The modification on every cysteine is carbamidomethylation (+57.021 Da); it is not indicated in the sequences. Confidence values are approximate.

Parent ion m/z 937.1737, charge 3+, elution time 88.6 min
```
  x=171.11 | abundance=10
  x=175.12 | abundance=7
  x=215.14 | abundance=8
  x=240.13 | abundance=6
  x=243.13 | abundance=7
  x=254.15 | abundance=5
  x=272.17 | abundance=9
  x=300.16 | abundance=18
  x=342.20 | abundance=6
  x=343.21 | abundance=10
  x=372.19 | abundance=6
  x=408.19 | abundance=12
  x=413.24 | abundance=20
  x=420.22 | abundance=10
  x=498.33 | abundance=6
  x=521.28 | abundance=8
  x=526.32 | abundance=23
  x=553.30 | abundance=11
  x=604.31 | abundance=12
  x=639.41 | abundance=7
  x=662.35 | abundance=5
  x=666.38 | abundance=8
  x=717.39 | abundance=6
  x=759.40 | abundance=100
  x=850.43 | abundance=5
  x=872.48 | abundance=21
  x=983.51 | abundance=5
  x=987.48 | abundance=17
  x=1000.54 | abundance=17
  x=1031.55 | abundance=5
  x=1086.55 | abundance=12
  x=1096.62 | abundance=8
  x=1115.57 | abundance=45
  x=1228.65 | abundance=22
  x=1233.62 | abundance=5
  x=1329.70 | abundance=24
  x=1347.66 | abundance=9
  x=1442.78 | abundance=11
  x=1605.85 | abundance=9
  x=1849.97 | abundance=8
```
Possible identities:
- AVELLISAYPFYLTIDQLPLESSAR, probability 99%
Formula: C131H205N29O39
Precursor mass error: +1.5 ppm
Explained intensity: 74%
Cleavages seen: 17 of 24
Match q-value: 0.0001
Organism: Drosophila melanogaster
Precursor neutral mass: 2808.499 Da
Residues whose order the peaks leave open: A1-V2, S7-Y9, P10-F11, L20-E21, S22-A24
Ions assigned:
```
  x=171.11 | abundance=10 | assignment=b2
  x=175.12 | abundance=7 | assignment=y1
  x=215.14 | abundance=8 | assignment=LT internal
  x=240.13 | abundance=6 | assignment=n/a
  x=243.13 | abundance=7 | assignment=n/a
  x=254.15 | abundance=5 | assignment=n/a
  x=272.17 | abundance=9 | assignment=n/a
  x=300.16 | abundance=18 | assignment=b3
  x=342.20 | abundance=6 | assignment=VEL internal
  x=343.21 | abundance=10 | assignment=n/a
  x=372.19 | abundance=6 | assignment=n/a
  x=408.19 | abundance=12 | assignment=YPF internal
  x=413.24 | abundance=20 | assignment=b4
  x=420.22 | abundance=10 | assignment=y4
  x=498.33 | abundance=6 | assignment=a5
  x=521.28 | abundance=8 | assignment=PFYL internal
  x=526.32 | abundance=23 | assignment=b5
  x=553.30 | abundance=11 | assignment=n/a
  x=604.31 | abundance=12 | assignment=n/a
  x=639.41 | abundance=7 | assignment=b6
  x=662.35 | abundance=5 | assignment=y6
  x=666.38 | abundance=8 | assignment=n/a
  x=717.39 | abundance=6 | assignment=n/a
  x=759.40 | abundance=100 | assignment=y7
  x=850.43 | abundance=5 | assignment=n/a
  x=872.48 | abundance=21 | assignment=y8
  x=983.51 | abundance=5 | assignment=y9-17
  x=987.48 | abundance=17 | assignment=n/a
  x=1000.54 | abundance=17 | assignment=y9
  x=1031.55 | abundance=5 | assignment=n/a
  x=1086.55 | abundance=12 | assignment=n/a
  x=1096.62 | abundance=8 | assignment=n/a
  x=1115.57 | abundance=45 | assignment=y10
  x=1228.65 | abundance=22 | assignment=y11
  x=1233.62 | abundance=5 | assignment=n/a
  x=1329.70 | abundance=24 | assignment=y12
  x=1347.66 | abundance=9 | assignment=n/a
  x=1442.78 | abundance=11 | assignment=y13
  x=1605.85 | abundance=9 | assignment=y14
  x=1849.97 | abundance=8 | assignment=y16
```
Probably co-isolated: ELANVFSGVLCASLNFVDNTNSIAPR/3 at m/z 936.81, with b2 243.13, y2 272.17, y3 343.21, y9 987.48, y10 1086.55, y11 1233.62, y12 1347.66

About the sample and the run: Species: Drosophila melanogaster. Ovaries lysed in SDS, acetone precipitated, urea denatured, reduced, alkylated, trypsin digested; biotinylated peptides enriched on streptavidin beads and eluted with acetonitrile/TFA; label-free LC-MS/MS on Orbitrap Eclipse. The sample: material: ovary; genotype: transgenic Zucchini-TurboID; treatment: bait: Zucchini-TurboID; extract: streptavidin-enriched biotinylated peptides. enzyme=trypsin. Instrument: Orbitrap Eclipse; fragmentation: HCD.